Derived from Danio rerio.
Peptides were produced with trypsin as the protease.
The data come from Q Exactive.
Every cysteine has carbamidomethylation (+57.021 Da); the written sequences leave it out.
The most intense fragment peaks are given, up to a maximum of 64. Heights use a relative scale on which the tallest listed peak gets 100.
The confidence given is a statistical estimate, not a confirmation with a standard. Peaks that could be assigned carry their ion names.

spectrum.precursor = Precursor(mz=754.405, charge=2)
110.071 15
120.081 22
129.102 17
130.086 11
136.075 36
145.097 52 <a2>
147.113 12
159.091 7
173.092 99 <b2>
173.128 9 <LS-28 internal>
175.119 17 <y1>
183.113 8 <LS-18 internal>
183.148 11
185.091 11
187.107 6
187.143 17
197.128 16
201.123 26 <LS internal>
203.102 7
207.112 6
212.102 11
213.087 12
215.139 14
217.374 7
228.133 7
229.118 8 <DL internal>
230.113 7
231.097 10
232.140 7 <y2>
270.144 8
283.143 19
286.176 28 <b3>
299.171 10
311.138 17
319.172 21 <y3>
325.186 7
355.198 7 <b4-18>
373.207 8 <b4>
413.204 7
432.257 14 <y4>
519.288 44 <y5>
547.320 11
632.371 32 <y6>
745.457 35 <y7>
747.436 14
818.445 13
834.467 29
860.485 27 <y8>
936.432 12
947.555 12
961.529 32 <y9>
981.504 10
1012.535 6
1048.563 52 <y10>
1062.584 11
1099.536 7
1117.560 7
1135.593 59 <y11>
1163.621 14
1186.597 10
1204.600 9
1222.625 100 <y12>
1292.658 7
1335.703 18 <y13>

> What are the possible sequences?
* TALSSSTDLLSLSGR, 99%